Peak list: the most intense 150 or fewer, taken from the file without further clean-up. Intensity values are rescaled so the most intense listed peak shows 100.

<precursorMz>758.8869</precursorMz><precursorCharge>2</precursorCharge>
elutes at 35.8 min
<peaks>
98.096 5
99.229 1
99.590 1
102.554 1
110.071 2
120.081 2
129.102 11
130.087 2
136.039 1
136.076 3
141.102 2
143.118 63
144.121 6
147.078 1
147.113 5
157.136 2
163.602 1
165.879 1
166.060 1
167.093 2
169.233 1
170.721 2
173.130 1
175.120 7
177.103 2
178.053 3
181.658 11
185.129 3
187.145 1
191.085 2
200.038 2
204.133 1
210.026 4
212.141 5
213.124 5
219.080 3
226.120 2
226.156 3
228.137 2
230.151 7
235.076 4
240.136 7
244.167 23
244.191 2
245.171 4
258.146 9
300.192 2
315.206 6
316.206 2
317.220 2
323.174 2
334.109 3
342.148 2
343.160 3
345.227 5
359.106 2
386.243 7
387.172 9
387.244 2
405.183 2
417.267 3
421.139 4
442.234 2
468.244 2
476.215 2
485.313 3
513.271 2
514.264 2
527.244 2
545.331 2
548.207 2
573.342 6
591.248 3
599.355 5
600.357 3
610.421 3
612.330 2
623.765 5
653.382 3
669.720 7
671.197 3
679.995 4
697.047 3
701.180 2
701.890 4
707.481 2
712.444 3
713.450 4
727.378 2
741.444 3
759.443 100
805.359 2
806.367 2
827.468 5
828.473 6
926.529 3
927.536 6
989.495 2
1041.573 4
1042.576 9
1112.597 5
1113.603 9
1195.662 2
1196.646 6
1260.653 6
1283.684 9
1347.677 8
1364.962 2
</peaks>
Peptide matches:
#1 (+57.02)-ISM(+15.99)ADVDLNVAAPK (prob. 0.70)
Neutral mass: 1515.759 Da
Identified fragments:
m/z 147.113: y1+
m/z 244.167: y2+
m/z 315.206: y3+
m/z 386.243: y4+
m/z 485.313: y5+
m/z 599.355: y6+
m/z 712.444: y7+
m/z 827.468: y8+
m/z 926.529: y9+
m/z 1041.573: y10+
m/z 1112.597: y11+
m/z 258.146: b2+
m/z 405.183: b3+
m/z 476.215: b4+
m/z 591.248: b5+
m/z 805.359: b7+
m/z 129.102: y1-H2O+
m/z 130.087: y1-NH3+
m/z 226.156: y2-H2O+
m/z 240.136: b2-H2O+
m/z 387.172: b3-H2O+
m/z 143.118: a1+
m/z 230.151: a2+
m/z 334.109: internal-M(+15.99)AD
m/z 421.139: internal-SM(+15.99)AD
m/z 442.234: internal-VDLN
m/z 144.121: a1+ iso1
m/z 245.171: y2+ iso1
m/z 387.244: y4+ iso1
m/z 600.357: y6+ iso1
m/z 806.367: b7+ iso1

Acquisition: organism=Mus musculus. Experimental condition: material: keratinocytes; genotype: Cre-inducible TurboID-MAP3K1 transgenic. Protease used: trypsin. Tandem mass spectra were obtained on Orbitrap Eclipse by means of HCD fragmentation.